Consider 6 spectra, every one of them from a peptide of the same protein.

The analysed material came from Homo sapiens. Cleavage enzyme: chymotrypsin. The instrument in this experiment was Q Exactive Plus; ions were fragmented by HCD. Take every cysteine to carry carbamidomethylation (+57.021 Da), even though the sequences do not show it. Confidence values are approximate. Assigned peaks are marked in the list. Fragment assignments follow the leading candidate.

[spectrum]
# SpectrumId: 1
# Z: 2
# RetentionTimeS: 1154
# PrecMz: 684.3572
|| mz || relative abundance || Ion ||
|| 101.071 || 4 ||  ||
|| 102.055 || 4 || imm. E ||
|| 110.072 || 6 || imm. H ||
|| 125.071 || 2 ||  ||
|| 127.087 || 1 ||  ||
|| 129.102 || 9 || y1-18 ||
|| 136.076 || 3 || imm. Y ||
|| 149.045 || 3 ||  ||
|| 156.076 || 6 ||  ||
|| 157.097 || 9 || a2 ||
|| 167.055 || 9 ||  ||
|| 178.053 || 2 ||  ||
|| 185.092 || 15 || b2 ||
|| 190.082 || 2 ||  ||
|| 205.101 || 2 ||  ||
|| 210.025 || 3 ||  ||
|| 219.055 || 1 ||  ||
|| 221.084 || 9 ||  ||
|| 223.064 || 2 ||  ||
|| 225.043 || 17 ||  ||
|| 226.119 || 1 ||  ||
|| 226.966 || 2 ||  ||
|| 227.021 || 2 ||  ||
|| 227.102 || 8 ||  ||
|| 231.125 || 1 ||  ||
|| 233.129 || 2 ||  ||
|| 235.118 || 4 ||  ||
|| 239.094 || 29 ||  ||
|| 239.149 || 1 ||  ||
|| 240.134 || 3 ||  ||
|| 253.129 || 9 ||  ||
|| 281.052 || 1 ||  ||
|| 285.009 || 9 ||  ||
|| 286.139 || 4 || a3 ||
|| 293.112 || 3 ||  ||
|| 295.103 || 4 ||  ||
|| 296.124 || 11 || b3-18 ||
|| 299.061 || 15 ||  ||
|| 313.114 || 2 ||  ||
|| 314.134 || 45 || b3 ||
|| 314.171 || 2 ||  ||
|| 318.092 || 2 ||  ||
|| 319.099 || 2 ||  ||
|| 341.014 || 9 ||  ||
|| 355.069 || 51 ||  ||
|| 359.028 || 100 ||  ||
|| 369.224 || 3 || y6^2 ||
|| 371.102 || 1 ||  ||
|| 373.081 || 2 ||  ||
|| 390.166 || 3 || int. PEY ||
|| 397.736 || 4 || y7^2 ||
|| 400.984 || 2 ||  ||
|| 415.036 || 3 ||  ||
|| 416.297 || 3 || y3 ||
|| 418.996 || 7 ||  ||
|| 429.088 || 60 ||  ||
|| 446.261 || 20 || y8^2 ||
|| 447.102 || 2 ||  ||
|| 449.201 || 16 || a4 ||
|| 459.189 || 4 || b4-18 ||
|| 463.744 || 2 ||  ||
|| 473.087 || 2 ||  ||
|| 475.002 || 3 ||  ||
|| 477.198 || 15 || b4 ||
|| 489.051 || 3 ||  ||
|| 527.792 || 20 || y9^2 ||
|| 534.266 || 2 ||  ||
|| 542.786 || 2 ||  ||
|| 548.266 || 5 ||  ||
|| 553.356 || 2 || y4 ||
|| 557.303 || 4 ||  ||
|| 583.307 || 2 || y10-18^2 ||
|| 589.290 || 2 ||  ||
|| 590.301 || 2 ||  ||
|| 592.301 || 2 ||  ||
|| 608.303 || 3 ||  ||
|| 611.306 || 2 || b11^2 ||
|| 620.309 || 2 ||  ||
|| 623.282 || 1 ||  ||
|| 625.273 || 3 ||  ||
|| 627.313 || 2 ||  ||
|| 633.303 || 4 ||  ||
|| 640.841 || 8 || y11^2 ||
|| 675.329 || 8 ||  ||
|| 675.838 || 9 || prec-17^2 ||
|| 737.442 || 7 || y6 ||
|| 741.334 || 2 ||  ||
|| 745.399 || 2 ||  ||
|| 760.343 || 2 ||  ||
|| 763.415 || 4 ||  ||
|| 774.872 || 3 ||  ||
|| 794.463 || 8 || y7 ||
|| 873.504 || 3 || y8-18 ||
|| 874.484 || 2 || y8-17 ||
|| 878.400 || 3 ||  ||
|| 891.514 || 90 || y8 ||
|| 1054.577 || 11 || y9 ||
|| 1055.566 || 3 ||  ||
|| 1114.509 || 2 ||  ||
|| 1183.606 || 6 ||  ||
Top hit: SPEYPGPSHRIK 0.99

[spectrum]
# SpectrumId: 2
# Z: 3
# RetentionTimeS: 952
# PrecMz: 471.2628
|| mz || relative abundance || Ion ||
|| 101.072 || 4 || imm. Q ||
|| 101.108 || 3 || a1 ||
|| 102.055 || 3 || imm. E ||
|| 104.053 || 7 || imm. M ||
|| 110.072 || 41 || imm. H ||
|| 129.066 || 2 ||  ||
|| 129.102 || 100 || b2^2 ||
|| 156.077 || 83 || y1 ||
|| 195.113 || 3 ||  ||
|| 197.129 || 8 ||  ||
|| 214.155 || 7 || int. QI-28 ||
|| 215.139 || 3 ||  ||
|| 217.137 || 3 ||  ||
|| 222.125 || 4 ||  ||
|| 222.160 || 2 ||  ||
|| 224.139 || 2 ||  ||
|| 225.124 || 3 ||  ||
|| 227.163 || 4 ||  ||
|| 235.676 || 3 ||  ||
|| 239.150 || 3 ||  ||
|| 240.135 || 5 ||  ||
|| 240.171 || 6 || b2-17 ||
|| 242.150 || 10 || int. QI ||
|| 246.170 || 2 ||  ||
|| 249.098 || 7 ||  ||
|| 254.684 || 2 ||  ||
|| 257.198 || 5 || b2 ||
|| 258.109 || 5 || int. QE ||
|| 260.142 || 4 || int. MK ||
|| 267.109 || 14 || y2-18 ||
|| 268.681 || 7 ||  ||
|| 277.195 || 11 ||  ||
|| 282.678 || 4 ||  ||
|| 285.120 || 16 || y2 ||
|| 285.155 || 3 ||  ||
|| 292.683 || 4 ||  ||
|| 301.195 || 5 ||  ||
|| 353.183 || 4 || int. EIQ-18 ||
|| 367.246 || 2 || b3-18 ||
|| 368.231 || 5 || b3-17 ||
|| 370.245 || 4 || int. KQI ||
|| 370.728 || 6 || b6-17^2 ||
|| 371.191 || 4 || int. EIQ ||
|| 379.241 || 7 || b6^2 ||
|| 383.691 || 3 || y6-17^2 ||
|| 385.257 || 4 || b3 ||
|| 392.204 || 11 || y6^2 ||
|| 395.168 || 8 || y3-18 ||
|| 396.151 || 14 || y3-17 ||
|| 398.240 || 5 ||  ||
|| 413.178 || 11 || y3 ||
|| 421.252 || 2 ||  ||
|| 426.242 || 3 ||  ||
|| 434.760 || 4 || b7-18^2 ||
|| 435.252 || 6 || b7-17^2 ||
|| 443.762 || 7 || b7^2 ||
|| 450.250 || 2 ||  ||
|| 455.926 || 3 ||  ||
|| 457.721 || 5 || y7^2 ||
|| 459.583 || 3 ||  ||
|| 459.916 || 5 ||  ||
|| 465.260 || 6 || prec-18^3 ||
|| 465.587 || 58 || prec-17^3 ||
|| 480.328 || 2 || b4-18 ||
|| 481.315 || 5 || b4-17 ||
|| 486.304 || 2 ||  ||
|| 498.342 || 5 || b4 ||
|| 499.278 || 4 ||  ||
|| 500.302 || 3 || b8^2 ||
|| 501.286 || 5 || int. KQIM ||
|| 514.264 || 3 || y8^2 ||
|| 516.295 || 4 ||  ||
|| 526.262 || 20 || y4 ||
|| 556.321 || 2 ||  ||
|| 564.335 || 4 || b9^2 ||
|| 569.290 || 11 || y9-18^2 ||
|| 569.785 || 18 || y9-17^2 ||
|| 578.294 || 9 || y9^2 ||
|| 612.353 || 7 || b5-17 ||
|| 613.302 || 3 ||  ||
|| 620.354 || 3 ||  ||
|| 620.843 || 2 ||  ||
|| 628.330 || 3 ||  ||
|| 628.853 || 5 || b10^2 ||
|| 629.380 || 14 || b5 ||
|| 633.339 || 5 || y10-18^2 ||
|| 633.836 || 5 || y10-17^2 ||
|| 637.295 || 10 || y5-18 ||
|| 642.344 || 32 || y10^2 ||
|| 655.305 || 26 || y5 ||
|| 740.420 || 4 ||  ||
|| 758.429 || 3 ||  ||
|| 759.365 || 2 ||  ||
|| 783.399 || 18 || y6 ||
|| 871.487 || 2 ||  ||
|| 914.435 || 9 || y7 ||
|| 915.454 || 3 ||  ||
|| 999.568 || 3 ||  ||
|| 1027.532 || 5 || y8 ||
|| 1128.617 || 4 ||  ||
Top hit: KKQIMKEIQEH 0.99

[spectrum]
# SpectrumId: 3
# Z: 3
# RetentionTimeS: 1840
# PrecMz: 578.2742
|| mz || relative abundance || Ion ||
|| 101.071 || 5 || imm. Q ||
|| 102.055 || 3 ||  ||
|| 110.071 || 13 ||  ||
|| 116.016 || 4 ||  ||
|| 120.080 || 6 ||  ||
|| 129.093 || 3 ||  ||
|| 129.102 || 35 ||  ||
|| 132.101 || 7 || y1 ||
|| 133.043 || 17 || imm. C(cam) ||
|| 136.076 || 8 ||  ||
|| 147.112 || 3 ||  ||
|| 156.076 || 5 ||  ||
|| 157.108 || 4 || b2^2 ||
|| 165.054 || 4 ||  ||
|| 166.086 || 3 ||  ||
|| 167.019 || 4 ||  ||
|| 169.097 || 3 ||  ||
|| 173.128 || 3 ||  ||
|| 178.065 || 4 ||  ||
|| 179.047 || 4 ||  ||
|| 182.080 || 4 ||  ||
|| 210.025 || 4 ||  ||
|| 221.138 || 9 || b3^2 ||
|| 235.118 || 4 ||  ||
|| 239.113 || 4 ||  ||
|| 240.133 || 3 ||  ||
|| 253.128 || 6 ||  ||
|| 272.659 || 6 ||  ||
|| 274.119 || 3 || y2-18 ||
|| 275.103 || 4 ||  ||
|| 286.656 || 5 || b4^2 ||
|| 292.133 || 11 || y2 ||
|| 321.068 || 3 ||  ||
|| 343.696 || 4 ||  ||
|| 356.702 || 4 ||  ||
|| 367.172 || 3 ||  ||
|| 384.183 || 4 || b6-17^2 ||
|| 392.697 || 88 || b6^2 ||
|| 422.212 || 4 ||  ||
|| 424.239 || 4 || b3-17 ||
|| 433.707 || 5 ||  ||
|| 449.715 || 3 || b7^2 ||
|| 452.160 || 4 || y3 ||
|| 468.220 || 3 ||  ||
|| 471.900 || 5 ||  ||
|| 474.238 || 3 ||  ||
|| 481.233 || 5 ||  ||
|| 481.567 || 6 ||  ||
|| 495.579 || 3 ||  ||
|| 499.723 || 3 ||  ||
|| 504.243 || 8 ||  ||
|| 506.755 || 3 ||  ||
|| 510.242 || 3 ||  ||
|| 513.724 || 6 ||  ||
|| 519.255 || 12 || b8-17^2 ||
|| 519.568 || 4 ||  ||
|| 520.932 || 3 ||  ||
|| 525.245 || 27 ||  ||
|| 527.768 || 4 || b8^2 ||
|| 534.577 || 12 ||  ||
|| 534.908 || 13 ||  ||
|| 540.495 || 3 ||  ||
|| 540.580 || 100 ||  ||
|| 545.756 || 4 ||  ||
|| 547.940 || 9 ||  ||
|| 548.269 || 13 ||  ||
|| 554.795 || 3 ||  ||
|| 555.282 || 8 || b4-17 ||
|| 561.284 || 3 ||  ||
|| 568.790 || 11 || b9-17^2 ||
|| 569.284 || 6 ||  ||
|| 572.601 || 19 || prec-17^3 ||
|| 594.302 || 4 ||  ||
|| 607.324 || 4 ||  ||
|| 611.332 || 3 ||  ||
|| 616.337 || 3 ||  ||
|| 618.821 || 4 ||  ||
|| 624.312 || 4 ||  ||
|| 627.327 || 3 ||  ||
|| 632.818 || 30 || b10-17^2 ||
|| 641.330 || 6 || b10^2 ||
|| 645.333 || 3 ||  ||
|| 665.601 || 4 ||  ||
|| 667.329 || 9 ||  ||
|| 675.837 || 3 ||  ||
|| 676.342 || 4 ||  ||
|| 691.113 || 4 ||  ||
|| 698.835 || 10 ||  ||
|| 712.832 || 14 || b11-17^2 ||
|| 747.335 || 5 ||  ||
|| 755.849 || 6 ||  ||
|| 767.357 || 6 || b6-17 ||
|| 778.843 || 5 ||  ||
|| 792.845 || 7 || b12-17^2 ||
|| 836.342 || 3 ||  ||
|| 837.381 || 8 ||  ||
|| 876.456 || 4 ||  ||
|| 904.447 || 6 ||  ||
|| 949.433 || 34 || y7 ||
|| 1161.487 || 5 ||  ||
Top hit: RRQMPDNRVQCCL 0.99

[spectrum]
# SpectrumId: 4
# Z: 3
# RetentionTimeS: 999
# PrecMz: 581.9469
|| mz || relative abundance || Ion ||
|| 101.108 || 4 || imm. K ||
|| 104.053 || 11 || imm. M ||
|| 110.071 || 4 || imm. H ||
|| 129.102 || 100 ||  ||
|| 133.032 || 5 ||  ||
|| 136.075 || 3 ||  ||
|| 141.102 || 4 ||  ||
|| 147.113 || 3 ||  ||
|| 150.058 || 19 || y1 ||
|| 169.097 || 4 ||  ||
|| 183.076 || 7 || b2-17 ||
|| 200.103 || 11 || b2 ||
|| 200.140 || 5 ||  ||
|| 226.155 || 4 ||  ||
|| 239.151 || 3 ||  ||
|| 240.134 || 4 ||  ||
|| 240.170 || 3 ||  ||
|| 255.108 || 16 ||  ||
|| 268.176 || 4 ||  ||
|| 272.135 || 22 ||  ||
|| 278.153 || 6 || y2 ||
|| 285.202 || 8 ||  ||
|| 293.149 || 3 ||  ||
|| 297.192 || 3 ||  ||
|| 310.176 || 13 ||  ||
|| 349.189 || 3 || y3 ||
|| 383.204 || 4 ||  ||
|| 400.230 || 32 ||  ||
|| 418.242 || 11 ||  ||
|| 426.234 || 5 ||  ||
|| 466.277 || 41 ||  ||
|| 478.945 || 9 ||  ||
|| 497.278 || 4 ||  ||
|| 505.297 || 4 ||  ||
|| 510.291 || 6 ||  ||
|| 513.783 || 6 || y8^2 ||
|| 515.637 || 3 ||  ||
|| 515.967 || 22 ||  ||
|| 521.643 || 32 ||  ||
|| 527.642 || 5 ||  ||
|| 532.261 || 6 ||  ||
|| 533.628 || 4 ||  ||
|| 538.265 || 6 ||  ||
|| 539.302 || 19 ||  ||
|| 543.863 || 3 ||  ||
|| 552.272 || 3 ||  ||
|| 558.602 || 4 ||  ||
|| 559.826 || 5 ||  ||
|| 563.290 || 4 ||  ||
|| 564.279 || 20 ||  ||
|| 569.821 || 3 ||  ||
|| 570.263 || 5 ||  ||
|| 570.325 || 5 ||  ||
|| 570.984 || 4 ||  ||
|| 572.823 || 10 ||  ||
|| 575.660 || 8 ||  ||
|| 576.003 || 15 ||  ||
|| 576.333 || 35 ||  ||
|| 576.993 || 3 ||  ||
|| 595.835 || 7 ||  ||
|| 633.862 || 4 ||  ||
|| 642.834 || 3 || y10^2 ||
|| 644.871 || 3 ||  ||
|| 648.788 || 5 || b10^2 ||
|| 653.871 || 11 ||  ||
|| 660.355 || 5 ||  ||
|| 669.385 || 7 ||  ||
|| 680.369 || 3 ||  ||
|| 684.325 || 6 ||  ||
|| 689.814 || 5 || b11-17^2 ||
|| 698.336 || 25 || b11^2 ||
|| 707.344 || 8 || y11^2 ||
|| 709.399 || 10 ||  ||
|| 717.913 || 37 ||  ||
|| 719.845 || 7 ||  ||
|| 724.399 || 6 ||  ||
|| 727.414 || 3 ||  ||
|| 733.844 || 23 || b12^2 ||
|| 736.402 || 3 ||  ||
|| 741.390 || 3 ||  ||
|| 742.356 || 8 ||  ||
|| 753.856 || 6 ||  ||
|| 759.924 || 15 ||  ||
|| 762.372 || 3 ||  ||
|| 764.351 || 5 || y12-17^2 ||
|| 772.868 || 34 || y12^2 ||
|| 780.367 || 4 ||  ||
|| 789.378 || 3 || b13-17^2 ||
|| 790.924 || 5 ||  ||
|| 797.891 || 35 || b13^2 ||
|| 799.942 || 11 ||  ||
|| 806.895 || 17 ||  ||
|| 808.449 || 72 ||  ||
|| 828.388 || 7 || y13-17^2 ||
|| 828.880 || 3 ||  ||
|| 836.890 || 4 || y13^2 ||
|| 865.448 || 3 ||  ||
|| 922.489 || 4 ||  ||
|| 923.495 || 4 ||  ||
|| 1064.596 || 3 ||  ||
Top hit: AQMEEERREHVAKM 0.99

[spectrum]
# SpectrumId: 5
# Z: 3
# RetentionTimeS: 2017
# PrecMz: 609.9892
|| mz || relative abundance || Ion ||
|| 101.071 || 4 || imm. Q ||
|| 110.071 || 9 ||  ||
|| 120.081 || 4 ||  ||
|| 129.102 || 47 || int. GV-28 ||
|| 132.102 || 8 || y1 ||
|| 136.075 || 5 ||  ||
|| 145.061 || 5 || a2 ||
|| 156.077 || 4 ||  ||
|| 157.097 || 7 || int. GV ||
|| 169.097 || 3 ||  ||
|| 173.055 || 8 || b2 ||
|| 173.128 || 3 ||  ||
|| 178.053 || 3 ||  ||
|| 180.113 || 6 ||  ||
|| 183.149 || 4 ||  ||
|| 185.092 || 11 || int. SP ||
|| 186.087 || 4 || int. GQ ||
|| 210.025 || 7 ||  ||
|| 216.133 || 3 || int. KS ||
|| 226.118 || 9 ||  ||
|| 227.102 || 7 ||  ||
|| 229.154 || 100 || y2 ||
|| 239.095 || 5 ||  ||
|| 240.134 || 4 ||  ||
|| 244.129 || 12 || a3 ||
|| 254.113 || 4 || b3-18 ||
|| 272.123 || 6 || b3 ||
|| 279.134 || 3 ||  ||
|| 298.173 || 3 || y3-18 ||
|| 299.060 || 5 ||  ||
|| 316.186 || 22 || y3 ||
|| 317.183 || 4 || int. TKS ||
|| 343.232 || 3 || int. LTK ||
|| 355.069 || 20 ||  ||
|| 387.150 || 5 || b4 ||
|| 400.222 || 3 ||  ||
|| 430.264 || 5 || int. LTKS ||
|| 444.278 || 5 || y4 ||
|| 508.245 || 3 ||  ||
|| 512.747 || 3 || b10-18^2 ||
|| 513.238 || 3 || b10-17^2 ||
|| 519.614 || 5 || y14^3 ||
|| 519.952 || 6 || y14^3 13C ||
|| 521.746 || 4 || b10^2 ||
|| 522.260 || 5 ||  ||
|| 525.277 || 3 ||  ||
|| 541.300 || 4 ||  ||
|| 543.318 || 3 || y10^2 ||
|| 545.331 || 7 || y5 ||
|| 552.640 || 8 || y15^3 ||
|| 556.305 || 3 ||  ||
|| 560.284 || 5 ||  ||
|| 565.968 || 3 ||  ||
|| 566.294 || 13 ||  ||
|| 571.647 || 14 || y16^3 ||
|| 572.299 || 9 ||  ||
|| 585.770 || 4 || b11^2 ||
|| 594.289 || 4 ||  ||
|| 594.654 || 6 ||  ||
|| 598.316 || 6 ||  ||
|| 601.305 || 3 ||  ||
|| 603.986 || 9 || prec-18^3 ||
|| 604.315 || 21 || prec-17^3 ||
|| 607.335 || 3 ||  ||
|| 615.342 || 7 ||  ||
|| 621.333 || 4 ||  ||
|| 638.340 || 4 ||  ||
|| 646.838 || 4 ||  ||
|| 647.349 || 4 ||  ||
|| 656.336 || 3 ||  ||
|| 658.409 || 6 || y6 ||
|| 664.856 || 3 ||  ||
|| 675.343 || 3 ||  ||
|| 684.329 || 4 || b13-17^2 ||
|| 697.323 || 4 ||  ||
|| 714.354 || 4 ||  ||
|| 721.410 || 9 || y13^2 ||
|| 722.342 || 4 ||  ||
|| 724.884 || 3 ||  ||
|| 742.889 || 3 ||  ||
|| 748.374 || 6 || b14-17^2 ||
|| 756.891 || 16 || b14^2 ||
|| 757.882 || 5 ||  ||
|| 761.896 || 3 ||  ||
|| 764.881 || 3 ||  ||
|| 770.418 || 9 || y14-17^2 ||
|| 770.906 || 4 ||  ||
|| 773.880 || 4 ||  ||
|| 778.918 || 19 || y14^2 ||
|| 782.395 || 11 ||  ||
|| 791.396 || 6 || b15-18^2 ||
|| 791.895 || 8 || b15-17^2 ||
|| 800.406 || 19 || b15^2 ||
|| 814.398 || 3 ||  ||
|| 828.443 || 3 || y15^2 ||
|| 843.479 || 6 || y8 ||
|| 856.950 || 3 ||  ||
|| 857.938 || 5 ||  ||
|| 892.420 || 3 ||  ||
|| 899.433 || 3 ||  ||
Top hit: N[Deamidated]GVDNNKNKGQLTKSPL 0.98

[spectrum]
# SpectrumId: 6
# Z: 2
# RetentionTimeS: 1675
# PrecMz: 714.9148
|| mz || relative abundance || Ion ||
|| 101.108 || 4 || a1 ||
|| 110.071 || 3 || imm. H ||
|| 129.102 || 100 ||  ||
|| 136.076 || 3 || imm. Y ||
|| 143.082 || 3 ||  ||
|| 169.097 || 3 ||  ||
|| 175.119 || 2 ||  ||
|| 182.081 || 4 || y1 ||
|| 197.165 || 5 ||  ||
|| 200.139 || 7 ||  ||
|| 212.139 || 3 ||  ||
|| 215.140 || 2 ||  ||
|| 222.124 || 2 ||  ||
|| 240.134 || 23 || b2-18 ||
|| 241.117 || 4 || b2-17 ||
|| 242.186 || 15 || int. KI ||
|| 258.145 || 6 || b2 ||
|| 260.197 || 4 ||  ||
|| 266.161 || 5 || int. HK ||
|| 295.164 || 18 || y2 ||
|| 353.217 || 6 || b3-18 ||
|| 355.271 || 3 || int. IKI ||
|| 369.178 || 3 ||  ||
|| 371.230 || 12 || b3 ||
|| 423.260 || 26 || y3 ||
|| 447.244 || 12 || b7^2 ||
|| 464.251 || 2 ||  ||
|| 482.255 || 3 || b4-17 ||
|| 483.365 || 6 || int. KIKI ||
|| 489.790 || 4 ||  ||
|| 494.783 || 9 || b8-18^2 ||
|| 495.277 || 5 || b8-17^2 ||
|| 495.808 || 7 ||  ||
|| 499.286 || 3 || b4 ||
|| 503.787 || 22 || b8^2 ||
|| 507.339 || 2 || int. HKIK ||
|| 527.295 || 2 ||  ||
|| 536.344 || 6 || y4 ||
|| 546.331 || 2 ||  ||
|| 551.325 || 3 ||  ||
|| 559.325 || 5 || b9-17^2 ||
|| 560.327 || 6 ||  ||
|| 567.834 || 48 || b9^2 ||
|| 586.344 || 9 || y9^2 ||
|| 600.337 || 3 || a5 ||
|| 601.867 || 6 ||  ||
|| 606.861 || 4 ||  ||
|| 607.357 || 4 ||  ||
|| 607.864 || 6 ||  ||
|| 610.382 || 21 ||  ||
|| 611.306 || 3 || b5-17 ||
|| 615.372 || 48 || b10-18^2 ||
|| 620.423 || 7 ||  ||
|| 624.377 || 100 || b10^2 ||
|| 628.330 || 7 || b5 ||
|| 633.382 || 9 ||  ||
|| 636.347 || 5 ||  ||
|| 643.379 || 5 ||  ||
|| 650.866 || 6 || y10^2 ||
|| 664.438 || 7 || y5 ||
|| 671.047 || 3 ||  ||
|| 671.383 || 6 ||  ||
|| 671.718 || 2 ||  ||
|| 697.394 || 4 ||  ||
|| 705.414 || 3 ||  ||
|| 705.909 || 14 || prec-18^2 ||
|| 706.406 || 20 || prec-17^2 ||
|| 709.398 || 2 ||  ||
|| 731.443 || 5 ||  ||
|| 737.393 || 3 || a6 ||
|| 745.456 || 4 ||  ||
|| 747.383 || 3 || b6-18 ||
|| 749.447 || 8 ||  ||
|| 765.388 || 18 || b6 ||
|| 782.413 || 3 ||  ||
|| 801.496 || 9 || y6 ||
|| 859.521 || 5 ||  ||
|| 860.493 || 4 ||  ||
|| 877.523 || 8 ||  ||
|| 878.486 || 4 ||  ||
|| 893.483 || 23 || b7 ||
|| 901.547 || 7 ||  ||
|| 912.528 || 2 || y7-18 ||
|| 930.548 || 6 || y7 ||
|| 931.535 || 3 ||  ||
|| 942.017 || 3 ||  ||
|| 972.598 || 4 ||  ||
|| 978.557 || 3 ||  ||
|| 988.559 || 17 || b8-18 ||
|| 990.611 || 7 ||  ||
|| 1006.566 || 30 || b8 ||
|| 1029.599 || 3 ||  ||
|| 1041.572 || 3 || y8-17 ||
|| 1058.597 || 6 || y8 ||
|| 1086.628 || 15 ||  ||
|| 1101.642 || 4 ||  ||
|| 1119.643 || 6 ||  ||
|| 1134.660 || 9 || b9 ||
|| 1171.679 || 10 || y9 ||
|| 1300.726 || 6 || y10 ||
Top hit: KEIQEHKIKIY 0.99

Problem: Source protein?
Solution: Septin-7 (SEPTIN7, Q16181).

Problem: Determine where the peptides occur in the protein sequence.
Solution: SPEYPGPSHRIK (77-88), RRQMPDNRVQCCL (150-162), KKQIMKEIQEH (208-218), KEIQEHKIKIY (213-223), NGVDNNKNKGQLTKSPL (320-336), AQMEEERREHVAKM (337-350).

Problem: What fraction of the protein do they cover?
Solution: 16% (72 of 437 residues).